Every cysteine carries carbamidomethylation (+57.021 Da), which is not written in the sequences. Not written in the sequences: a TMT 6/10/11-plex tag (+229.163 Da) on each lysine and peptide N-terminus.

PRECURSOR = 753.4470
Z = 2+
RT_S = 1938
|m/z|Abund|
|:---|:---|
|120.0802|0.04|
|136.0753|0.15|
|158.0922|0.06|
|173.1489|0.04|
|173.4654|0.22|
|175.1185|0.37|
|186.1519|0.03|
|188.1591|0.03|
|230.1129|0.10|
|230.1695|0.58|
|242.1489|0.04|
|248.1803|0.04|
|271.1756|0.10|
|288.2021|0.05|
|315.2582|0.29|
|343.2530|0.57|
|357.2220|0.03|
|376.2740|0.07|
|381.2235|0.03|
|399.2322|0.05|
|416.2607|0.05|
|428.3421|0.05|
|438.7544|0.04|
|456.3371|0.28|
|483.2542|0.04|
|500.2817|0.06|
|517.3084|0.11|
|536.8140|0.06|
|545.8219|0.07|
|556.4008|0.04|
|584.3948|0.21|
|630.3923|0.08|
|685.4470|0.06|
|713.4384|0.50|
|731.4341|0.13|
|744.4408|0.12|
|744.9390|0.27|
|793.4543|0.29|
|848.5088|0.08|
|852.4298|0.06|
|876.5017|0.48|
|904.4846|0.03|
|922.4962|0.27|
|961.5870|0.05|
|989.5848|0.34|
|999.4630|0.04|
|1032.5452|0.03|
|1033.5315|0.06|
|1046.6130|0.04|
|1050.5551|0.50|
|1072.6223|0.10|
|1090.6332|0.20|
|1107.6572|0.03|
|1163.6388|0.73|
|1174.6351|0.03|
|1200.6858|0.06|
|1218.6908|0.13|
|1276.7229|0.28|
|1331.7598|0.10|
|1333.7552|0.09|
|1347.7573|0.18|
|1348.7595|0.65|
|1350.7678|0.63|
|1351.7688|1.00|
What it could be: {"LLQEYITQLR": "near certain"}
Mods: only the fixed ones; Precursor mass error: -1.4 ppm; Explained intensity: 65%; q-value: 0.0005; Protein: methionine--tRNA ligase (CTHT_0026690, G0S6M0); Species: Chaetomium thermophilum
Annotation:
136.0753  imm. Y
158.0922  y1-NH3
175.1185  y1
230.1129  TQ internal
230.1695  tag ion
242.1489  LQ internal
271.1756  y2-NH3
288.2021  y2
315.2582  a1
343.2530  b1
399.2322  y3-NH3
416.2607  y3
428.3421  a2
456.3371  b2
500.2817  y4-NH3
517.3084  y4
556.4008  a3
584.3948  b3
630.3923  y5
685.4470  a4
713.4384  b4
744.4408  precursor-H2O++
744.9390  precursor-NH3++
793.4543  y6
848.5088  a5
876.5017  b5
904.4846  y7-H2O
922.4962  y7
961.5870  a6
989.5848  b6
1032.5452  y8-H2O
1033.5315  y8-NH3
1050.5551  y8
1072.6223  b7-H2O
1090.6332  b7
1163.6388  y9
1200.6858  b8-H2O
1218.6908  b8

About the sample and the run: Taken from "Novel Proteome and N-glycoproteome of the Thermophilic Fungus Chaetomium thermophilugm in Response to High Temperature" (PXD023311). This sample is of Thermochaetoides thermophila origin. Conditions of this sample: strain: CGMCC 3.17990; material: mycelium; medium: CCM medium; time: 3 days growth; temperature: 30, 50 and 55 °C mixed in one TMT set; fraction: 5. Digest: trypsin. The measurements used Q Exactive Plus as the mass spectrometer and HCD for fragmentation.